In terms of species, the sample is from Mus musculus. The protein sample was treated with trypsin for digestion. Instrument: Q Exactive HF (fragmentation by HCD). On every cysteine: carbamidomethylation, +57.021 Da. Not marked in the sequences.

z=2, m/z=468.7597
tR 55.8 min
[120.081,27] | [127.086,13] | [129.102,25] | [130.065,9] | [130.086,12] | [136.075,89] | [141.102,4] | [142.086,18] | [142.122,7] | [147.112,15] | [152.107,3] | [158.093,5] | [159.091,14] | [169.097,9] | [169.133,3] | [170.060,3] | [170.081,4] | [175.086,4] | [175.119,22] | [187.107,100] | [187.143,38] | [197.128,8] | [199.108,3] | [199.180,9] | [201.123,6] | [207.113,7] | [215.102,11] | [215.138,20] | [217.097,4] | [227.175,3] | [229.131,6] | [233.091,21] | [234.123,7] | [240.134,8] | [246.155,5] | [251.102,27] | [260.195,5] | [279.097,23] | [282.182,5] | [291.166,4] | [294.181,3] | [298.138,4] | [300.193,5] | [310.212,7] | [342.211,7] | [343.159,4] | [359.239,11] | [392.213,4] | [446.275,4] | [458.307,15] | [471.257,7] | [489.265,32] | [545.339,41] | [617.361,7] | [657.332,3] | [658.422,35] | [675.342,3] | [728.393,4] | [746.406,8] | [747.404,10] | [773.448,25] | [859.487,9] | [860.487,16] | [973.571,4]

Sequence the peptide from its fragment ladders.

The neutral mass of the precursor (m/z 468.7597, 2+) is 935.505 Da.

The y ions, taken from the C-terminus, build up from water plus a proton (19.018):
y1 175.119: +156.101 = R
y2 246.155: +71.036 = A
y3 359.239: +113.084 = L/I
y4 458.307: +99.068 = V
y5 545.339: +87.032 = S
y6 658.422: +113.083 = L/I
y7 773.448: +115.026 = D
From the final y ion to the full peptide (MH+): 163.06 = Y

YDLSVLAR is the matched peptide, and its calculated mass is 935.508 Da. The steps do not tell L from I, so the letters chosen there are not shown by the ladders.

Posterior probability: 0.99
Explained peaks: 136.08 [immonium Y] | 158.09 [y(1)-NH3] | 175.12 [y(1)] | 229.13 [y(2)-NH3] | 246.16 [y(2)] | 251.10 [a(2)] | 279.10 [b(2)] | 282.18 [LSV-H2O internal] | 300.19 [LSV internal] | 342.21 [y(3)-NH3] | 359.24 [y(3)] | 458.31 [y(4)] | 545.34 [y(5)] | 658.42 [y(6)] | 773.45 [y(7)]